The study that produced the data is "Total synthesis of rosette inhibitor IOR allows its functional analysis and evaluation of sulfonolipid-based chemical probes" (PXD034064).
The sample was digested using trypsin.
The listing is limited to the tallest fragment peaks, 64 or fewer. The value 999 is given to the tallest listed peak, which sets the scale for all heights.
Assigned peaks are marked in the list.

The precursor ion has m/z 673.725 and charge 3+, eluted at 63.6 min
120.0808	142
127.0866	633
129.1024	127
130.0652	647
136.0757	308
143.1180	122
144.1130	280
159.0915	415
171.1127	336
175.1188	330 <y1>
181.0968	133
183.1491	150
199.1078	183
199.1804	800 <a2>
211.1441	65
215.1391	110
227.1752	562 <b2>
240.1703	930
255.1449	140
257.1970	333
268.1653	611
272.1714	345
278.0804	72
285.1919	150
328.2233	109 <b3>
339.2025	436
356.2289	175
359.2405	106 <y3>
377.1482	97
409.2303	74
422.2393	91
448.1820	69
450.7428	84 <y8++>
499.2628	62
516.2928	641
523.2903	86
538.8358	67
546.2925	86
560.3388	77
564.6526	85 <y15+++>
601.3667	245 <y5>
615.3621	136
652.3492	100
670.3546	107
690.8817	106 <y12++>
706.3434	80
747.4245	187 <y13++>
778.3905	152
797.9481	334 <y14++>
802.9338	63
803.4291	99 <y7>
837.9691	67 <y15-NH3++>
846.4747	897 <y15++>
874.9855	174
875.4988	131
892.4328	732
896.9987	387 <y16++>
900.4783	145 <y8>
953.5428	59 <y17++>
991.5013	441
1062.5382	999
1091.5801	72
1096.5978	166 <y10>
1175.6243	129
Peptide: LLTPTIQRPVPSDIEIAR
P(correct): 0.99
Elemental formula: C90H155N25O27
Calculated monoisotopic mass: 2018.1524 Da
Matched intensity: 29%
From protein: C-1-tetrahydrofolate synthase, cytoplasmic (PTSG_09498, F2UL65)
Protein positions: 303-320
Species: Salpingoeca rosetta
Observed mass: 2018.153 Da
Order taken from the database: Q7-R8, P9-V10, S12-D13, I14-E15, I16-A17